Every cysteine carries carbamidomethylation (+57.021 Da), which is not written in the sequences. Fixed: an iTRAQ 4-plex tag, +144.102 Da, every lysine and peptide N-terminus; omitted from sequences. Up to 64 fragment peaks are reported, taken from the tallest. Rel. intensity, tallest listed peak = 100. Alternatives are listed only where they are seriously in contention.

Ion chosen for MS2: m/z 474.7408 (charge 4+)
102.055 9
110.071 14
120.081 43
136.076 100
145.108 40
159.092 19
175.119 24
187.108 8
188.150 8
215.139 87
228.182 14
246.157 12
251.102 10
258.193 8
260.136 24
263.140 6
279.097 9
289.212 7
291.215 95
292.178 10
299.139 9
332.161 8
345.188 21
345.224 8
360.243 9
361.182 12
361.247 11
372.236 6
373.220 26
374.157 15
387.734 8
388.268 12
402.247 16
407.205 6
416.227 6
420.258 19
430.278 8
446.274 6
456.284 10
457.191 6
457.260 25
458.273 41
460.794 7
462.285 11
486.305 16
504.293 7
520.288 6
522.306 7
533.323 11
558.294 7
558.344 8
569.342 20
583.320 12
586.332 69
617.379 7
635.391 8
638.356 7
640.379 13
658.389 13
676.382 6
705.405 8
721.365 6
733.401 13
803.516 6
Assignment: DLLTAYYDVDYEK
Probability: 99%
Monoisotopic mass: 1894.9444 Da | Precursor mass error: -5.4 ppm | Share of listed intensity explained: 37% | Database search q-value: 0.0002 | Species: Mus musculus | Measured neutral mass: 1894.934 Da
Peak assignments:
E immonium: 102.06
Y immonium: 136.08
cleaved tag: 145.11
b1: 260.14
y1: 291.22
a2: 345.22
b2: 373.22
y2-H2O: 402.25
y2: 420.26
b3: 486.31
b4-H2O: 569.34
y3: 583.32
b5-H2O: 640.38
b5: 658.39

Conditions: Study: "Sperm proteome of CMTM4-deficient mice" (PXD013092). Species sampled: Mus musculus. Recorded for this sample: material: sperm; itraq mix: Cmtm4 knockout and wild type. Digestion was done with trypsin. Data acquired on Q Exactive.